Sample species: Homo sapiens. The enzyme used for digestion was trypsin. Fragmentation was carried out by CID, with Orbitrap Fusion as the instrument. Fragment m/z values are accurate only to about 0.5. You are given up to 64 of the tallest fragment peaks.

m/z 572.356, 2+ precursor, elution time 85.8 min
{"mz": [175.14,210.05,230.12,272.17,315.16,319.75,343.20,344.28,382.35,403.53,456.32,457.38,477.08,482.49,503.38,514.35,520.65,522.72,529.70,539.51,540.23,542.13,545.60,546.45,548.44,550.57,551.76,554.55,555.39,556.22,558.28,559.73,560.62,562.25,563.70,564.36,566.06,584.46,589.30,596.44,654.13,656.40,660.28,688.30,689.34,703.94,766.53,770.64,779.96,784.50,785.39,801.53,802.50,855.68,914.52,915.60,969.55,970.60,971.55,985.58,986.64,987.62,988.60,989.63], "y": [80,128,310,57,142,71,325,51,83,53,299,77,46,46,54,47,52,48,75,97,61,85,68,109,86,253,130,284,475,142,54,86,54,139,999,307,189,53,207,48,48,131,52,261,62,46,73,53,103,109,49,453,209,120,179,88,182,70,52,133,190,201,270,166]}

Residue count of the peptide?
Length: 8 residues.

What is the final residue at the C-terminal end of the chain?
R, arginine.

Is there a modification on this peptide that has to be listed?
Yep: a TMT 6/10/11-plex tag on the N-terminus.

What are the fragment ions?
y1	175.14
y2-NH3	272.17
a1	315.16
b1	343.20
b2	456.32
b2 iso1	457.38
b3	555.39
b3 iso1	556.22
p-H2O++	563.70
y5	589.30
b4	656.40
y6	688.30
y6 iso1	689.34
b5-H2O	766.53
b5	784.50
b5 iso1	785.39
y7	801.53
y7 iso1	802.50
b7	969.55
b7 iso1	970.60

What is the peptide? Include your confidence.
[+229.1629]-LLVTQANR, 0.99

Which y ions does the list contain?
y1, y5, y6 and y7.